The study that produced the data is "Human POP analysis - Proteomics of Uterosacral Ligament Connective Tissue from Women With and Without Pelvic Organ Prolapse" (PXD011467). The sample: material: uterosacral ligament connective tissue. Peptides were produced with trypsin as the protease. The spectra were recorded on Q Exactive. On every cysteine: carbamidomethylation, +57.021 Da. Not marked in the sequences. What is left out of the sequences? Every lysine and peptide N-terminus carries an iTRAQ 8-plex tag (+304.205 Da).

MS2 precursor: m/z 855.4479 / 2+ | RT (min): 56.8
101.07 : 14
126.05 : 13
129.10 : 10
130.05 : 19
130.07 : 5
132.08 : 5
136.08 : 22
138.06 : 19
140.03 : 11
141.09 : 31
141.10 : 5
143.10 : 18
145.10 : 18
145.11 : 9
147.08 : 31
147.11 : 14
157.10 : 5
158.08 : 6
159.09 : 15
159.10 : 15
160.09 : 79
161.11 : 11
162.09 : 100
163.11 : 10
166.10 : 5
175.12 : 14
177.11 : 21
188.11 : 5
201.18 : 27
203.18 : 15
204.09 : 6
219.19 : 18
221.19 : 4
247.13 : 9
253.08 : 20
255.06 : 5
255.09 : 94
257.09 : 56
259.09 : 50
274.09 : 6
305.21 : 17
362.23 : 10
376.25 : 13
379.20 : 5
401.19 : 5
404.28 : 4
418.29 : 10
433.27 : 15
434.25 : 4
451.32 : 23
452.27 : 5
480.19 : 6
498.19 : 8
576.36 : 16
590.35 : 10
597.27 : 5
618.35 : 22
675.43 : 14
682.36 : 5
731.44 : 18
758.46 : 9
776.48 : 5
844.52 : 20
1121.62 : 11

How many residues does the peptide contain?
12 residues long.

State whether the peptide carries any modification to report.
No, there is none to report.

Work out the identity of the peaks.
* 147.08 = y1
* 618.35 = b3
* 136.08 = Y immonium
* 844.52 = b5
* 130.05 = y1-NH3
* 731.44 = b4
* 159.09 = W immonium
* 433.27 = b1
* 101.07 = Q immonium
* 1121.62 = b7
* 590.35 = a3

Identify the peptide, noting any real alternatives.
QGQIIYNWQGAQ (confident)

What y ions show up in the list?
y1.

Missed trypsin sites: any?
Count: 0.

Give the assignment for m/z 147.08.
m/z 147.08 is assigned as y1, that is, the last residue (Q), charge 1+.